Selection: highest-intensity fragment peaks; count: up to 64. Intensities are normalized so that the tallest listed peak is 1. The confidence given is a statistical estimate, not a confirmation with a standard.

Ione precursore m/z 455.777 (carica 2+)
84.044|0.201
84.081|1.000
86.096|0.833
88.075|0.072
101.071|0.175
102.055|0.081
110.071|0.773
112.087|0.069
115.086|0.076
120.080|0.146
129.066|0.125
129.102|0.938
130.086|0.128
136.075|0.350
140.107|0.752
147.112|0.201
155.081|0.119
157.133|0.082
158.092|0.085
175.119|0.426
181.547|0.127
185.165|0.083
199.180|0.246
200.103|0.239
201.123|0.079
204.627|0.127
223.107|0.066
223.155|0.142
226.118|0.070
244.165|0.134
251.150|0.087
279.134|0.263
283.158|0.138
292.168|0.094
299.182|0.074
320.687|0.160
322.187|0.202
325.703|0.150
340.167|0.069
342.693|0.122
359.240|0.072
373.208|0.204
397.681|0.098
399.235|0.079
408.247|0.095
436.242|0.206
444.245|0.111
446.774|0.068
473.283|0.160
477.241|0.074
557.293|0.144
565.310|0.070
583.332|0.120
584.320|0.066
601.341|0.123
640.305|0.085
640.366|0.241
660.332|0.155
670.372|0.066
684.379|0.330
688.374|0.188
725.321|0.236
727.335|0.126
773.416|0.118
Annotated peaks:
175.119: y1
359.240: y2
583.332: y4
292.168: y4(2+)
684.379: y5
342.693: y5(2+)
399.235: y6(2+)
158.092: y1-NH3
199.180: a2
446.774: precursor-H2O(2+)
86.096: immonium L/I
110.071: immonium H
112.087: immonium R-NH3
Rank 1: LLTSHK(prop)R, probability 75%

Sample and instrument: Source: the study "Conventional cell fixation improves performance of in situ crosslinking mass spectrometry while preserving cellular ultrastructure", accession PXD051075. Species listed for the study: Escherichia coli and Homo sapiens. Sample conditions: strain: A549; material: cells; treatment: 4% formaldehyde fixation; dose: 1 mM labeling reagent; time: 30 min labeling; medium: Ham's F-12K with 10% FBS. Proteins were digested with trypsin. Acquired on Orbitrap Eclipse with HCD.